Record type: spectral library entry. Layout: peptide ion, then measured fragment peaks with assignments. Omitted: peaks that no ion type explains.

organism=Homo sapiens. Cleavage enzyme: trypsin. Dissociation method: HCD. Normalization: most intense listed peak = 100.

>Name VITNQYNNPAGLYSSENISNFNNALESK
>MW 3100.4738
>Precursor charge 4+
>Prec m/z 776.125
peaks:
102.055/15% = imm(E)
120.081/36% = imm(F)
129.102/13% = y1-H2O
130.086/9% = y1-NH3
136.075/100% = imm(Y)
147.112/18% = y1
185.165/54% = a2
199.070/8% = int. SE-H2O
201.122/13% = int. IS
202.082/9% = int. SN
213.159/32% = b2
216.096/8% = int. TN
217.080/8% = int. SE
226.081/11% = int. EN-H2O
226.118/16% = int. PAG
229.095/6% = int. NN
234.144/46% = y2
243.108/7% = int. NQ
243.134/13% = int. LE
244.092/12% = int. EN
314.208/8% = b3
331.124/14% = int. SEN
344.154/11% = int. TNQ
345.177/21% = y3-H2O
363.186/27% = y3
418.155/11% = int. SSEN
476.271/23% = y4
539.282/8% = b5-NH3
547.305/16% = y5
556.306/17% = b5
661.349/15% = y6
719.373/8% = b6
833.401/12% = b7
922.459/33% = y8
930.432/30% = b8-NH3
947.455/57% = b8
1036.504/36% = y9
1106.508/16% = y10-NH3
1123.536/92% = y10
1155.527/8% = b11-NH3
Confidence in the match: 0.99

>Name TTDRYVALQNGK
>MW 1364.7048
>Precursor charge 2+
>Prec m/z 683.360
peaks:
101.071/17% = imm(Q)
129.102/47% = y1-H2O
130.086/28% = y1-NH3
147.112/34% = y1
186.123/15% = y2-H2O
189.086/58% = int. TD-CO
204.133/70% = y2
217.081/49% = int. TD
301.149/33% = y3-NH3
318.176/69% = y3
428.223/14% = y4-H2O
429.206/36% = y4-NH3
446.234/20% = y4
474.229/20% = b4
524.796/12% = y9++
559.317/16% = y5
630.354/24% = y6
637.290/16% = b5
674.351/14% = precursor-H2O++
674.845/64% = precursor-NH3++
708.366/24% = a6
736.359/44% = b6
779.402/14% = a7
807.396/90% = b7
892.484/59% = y8
920.480/100% = b8
1020.542/33% = a9
1048.537/92% = b9
1134.588/14% = a10
1162.577/41% = b10
1219.600/19% = b11
Confidence in the match: 0.99

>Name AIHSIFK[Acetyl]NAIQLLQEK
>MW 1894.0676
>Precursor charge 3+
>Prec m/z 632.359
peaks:
110.071/12% = imm(H)
120.081/15% = imm(F)
126.091/58% = imm(K(ac)-NH3)
129.102/13% = y1-H2O
147.112/10% = y1
157.133/14% = a2
186.087/6% = int. NA
242.149/29% = int. IQ
258.109/9% = int. QE
258.144/18% = y2-H2O
276.154/17% = y2
285.155/15% = int. K[Acetyl]N
304.175/6% = b3-H2O
318.180/7% = int. FK[Acetyl]
322.186/21% = b3
355.233/22% = int. IQL
370.718/11% = y6-H2O++
386.203/20% = y3-H2O
387.185/26% = y3-NH3
391.208/11% = b4-H2O
404.212/23% = y3
409.217/21% = b4
420.241/16% = b7++
468.752/9% = b8-NH3++
477.263/33% = b8++
494.308/9% = a5
503.775/6% = b9-H2O++
504.290/35% = b5-H2O
512.781/57% = b9++
517.296/54% = y4
522.302/22% = b5
630.380/59% = y5
641.372/6% = a6
669.371/38% = b6
740.428/24% = y6-H2O
741.413/74% = y6-NH3
758.438/100% = y6
839.476/27% = b7
871.520/67% = y7
942.565/16% = y8
953.517/31% = b8
1024.554/57% = b9
1056.606/18% = y9
1137.638/6% = b10
Confidence in the match: 0.99

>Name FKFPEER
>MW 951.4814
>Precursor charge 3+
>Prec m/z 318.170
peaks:
120.081/100% = imm(F)
158.091/2% = y1-NH3
175.119/21% = y1
227.103/2% = int. PE
256.626/7% = y4-H2O++
258.159/3% = b2-H2O
259.145/2% = b2-NH3
265.631/12% = y4++
276.170/18% = b2
286.150/7% = y2-H2O
304.161/47% = y2
312.162/3% = precursor-H2O+++
339.167/2% = y5++
394.206/8% = y6-H2O++
394.702/9% = y6-NH3++
403.212/11% = y6++
405.227/6% = b3-H2O
415.192/29% = y3-H2O
423.238/22% = b3
433.203/22% = y3
503.262/2% = b4-NH3
512.243/7% = y4-H2O
530.256/58% = y4
677.319/14% = y5
Confidence in the match: 0.90